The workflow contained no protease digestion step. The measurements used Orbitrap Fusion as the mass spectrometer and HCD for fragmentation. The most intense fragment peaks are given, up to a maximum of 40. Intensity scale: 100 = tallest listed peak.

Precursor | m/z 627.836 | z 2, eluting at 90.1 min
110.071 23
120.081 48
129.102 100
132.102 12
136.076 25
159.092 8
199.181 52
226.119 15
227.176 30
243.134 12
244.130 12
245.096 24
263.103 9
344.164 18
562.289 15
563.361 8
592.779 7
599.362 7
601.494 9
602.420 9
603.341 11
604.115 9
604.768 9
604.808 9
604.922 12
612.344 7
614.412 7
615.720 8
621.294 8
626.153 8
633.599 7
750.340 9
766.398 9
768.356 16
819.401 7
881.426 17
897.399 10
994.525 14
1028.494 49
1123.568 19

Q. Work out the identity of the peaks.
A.
* 120.081 = imm F
* 132.102 = y1
* 136.076 = imm Y
* 199.181 = a2
* 227.176 = b2
* 243.134 = y2-H2O
* 244.130 = int(DK)
* 263.103 = int(FD)
* 562.289 = b9++
* 603.341 = y5
* 766.398 = y6
* 881.426 = y7
* 994.525 = b8
* 1028.494 = y8
* 1123.568 = b9

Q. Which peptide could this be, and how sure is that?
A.
#1 LLFDYDKVEL (99%)

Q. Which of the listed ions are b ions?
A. b2, b8 and b9.

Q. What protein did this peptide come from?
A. Ubiquitin-like modifier-activating enzyme 5 (UBA5, Q9GZZ9), residues 101 to 110.